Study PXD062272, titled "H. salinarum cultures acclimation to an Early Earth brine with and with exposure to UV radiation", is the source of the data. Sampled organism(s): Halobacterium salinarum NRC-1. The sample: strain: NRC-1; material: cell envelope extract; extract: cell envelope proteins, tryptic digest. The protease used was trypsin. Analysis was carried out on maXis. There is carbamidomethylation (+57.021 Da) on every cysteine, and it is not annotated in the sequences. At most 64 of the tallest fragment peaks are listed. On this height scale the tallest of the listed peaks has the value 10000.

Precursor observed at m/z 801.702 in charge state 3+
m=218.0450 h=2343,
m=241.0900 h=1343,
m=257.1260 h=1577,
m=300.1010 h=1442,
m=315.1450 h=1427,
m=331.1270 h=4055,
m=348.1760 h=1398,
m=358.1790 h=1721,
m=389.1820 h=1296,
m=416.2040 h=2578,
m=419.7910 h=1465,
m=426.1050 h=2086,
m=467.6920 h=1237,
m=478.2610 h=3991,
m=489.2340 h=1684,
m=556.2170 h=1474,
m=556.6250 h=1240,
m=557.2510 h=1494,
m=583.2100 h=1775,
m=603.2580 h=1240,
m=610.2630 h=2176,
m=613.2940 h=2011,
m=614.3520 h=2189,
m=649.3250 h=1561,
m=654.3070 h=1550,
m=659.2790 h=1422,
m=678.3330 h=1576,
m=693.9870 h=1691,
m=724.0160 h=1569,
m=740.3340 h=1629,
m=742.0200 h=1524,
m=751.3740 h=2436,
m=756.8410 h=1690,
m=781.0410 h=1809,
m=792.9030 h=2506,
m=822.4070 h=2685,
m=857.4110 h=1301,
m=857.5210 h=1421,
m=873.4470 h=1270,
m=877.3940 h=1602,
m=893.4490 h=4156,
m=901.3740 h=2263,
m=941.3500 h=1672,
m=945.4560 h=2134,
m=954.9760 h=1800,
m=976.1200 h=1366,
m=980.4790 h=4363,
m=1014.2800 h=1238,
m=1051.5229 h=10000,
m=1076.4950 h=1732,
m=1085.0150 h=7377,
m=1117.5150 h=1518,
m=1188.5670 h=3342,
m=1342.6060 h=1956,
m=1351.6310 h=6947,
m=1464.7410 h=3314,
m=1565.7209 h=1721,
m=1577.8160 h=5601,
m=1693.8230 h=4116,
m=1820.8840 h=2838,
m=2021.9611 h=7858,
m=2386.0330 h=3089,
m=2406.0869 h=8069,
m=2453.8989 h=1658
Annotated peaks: y7 = 751.3740; y8 +A = 822.4070; y9 +A = 893.4490; y10 +S = 980.4790; y11 +A = 1051.5229; y12 +H = 1188.5670; y13 +Y = 1351.6310; y14 +I = 1464.7410; y15 +I = 1577.8160; y18 +GAD = 1820.8840; y20 +NS = 2021.9611; y21^2 +F = 1085.0150; b5 = 583.2100; b17^2 = 877.3940; y17-H2O^2 = 873.4470; y19-H2O^2 = 945.4560; y21-NH3^2 = 1076.4950
Best match: SM[Oxidation]FNSGADIIYHASAATGDGVFR - near certain
PTMs: oxidation on M2 | Formula: C104H155N29O35S | Theoretical neutral mass: 2402.0961 Da | Intensity explained: 43% | Backbone bonds with an ion: 13 of 22 | Protein's organism: Halobacterium salinarum | Observed mass: 2402.084 Da | Order taken from the database: S1-M2, N4-S5, G6-D8, G18-R23